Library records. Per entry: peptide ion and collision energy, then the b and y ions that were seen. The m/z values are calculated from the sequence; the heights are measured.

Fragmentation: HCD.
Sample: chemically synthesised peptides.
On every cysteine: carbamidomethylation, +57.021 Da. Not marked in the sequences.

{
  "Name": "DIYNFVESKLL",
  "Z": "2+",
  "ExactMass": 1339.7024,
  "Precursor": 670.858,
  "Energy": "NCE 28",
  "peakList": [[1209.615,0.21,"b10"],[1112.599,0.60,"y9"],[1096.531,0.15,"b9"],[968.436,0.15,"b8"],[949.535,0.62,"y8"],[881.404,0.13,"b7"],[835.492,0.55,"y7"],[752.361,0.26,"b6"],[688.424,0.82,"y6"],[653.293,0.72,"b5"],[589.356,0.68,"y5"],[556.803,0.14,"y9 2+"],[548.769,0.10,"b9 2+"],[506.225,0.31,"b4"],[460.313,0.52,"y4"],[418.250,0.03,"y7 2+"],[392.182,0.36,"b3"],[373.281,0.26,"y3"],[245.186,0.52,"y2"],[229.118,1.00,"b2"],[132.102,0.38,"y1"]]
}

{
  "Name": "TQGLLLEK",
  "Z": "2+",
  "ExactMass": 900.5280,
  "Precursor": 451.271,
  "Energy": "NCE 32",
  "peakList": [[800.488,0.05,"y7"],[672.429,1.00,"y6"],[615.408,0.08,"y5"],[513.303,0.01,"b5"],[502.324,0.25,"y4"],[400.747,0.01,"y7 2+"],[400.219,0.02,"b4"],[389.239,0.39,"y3"],[308.207,0.01,"y5 2+"],[287.135,0.09,"b3"],[276.155,0.29,"y2"],[251.665,0.01,"y4 2+"],[230.114,0.36,"b2"],[147.113,0.42,"y1"]]
}

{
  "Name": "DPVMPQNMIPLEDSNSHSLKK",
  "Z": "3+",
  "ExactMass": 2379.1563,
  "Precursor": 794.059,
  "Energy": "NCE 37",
  "peakList": [[1712.864,0.03,"y15"],[1467.780,0.05,"y13"],[1354.696,0.70,"y12"],[1257.643,0.05,"y11"],[1144.559,0.12,"y10"],[1053.485,0.01,"b19 2+"],[1026.475,0.02,"b9"],[1015.517,0.12,"y9"],[913.391,0.07,"b8"],[900.490,0.17,"y8"],[813.458,0.03,"y7"],[782.350,0.14,"b7"],[699.415,0.09,"y6"],[677.852,0.12,"y12 2+"],[668.307,0.06,"b6"],[629.325,0.02,"y11 2+"],[612.383,0.12,"y5"],[475.324,0.09,"y4"],[450.749,0.01,"y8 2+"],[443.196,0.42,"b4"],[388.292,0.03,"y3"],[312.155,1.00,"b3"],[275.208,0.07,"y2"],[213.087,0.54,"b2"],[147.113,0.07,"y1"]]
}

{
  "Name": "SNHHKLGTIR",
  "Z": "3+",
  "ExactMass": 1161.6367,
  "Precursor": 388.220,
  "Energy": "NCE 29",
  "peakList": [[824.510,0.06,"y7"],[687.451,0.24,"y6"],[559.356,0.60,"y5"],[481.288,0.16,"y8 2+"],[476.200,0.07,"b4"],[446.272,1.00,"y4"],[412.759,0.31,"y7 2+"],[389.251,0.06,"y3"],[359.193,0.06,"b6 2+"],[344.229,0.04,"y6 2+"],[339.141,0.15,"b3"],[302.651,0.08,"b5 2+"],[202.082,0.06,"b2"],[175.119,0.22,"y1"]]
}

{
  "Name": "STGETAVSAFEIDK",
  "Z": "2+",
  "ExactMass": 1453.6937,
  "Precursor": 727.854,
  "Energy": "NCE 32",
  "peakList": [[1266.621,0.26,"y12"],[1209.600,0.06,"y11"],[1080.557,0.47,"y10"],[979.509,0.47,"y9"],[908.472,0.62,"y8"],[809.404,1.00,"y7"],[804.373,0.01,"b9"],[733.336,0.01,"b8"],[722.372,0.23,"y6"],[684.338,0.01,"y13 2+"],[651.335,0.25,"y5"],[646.304,0.03,"b7"],[605.304,0.04,"y11 2+"],[547.236,0.08,"b6"],[504.266,0.21,"y4"],[476.199,0.05,"b5"],[454.740,0.01,"y8 2+"],[405.206,0.01,"y7 2+"],[375.224,0.23,"y3"],[375.151,0.14,"b4"],[262.140,0.26,"y2"],[246.108,0.10,"b3"],[189.087,0.31,"b2"],[147.113,0.08,"y1"]]
}

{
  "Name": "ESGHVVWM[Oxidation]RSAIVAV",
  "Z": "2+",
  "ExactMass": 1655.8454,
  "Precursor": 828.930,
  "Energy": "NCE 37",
  "peakList": [[1256.584,0.05,"b11"],[1246.698,0.05,"y11"],[1147.629,0.12,"y10"],[1048.561,0.13,"y9"],[862.482,0.06,"y8"],[715.446,0.06,"y7"],[685.338,0.18,"b12 2+"],[628.796,0.47,"b11 2+"],[609.299,0.30,"b6"],[593.277,0.08,"b10 2+"],[549.761,0.05,"b9 2+"],[510.231,0.68,"b5"],[411.162,1.00,"b4"],[189.123,0.25,"y2"],[118.086,0.08,"y1"]]
}

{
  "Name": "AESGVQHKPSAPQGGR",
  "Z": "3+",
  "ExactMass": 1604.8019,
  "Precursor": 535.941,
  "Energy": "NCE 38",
  "peakList": [[1034.549,0.10,"y10"],[897.490,0.20,"y9"],[769.395,1.00,"y8"],[767.890,0.03,"y15 2+"],[703.368,0.26,"y14 2+"],[672.342,0.09,"y7"],[659.852,0.05,"y13 2+"],[585.310,0.07,"y6"],[581.807,0.02,"y11 2+"],[517.778,0.07,"y10 2+"],[514.273,0.32,"y5"],[449.249,0.04,"y9 2+"],[417.220,0.06,"y4"],[385.201,0.03,"y8 2+"],[289.162,0.09,"y3"],[257.640,0.16,"y5 2+"],[201.087,0.27,"b2"],[175.119,0.03,"y1"]]
}

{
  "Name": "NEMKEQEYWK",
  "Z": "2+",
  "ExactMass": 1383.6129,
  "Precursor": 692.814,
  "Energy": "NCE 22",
  "peakList": [[1141.535,0.68,"y8"],[1052.435,0.33,"b8"],[1010.494,0.46,"y7"],[882.399,0.61,"y6"],[632.271,0.23,"b5"],[571.271,1.00,"y8 2+"],[375.133,0.26,"b3"],[333.192,0.37,"y2"],[244.093,0.64,"b2"],[147.113,0.33,"y1"]]
}

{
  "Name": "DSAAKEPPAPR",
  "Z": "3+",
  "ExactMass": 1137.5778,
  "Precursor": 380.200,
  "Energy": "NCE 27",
  "peakList": [[865.489,0.01,"y8"],[794.452,0.02,"y7"],[699.331,0.08,"b7"],[666.357,0.17,"y6"],[602.278,0.26,"b6"],[537.314,0.84,"y5"],[512.283,0.04,"y10 2+"],[473.235,0.04,"b5"],[468.767,0.16,"y9 2+"],[440.262,1.00,"y4"],[433.248,0.10,"y8 2+"],[398.695,0.01,"b8 2+"],[397.730,0.09,"y7 2+"],[350.169,0.03,"b7 2+"],[345.140,0.09,"b4"],[343.209,0.26,"y3"],[301.643,0.01,"b6 2+"],[274.103,0.07,"b3"],[272.172,0.39,"y2"],[269.161,0.38,"y5 2+"],[220.634,0.09,"y4 2+"],[203.066,0.20,"b2"],[175.119,0.10,"y1"],[136.589,0.02,"y2 2+"]]
}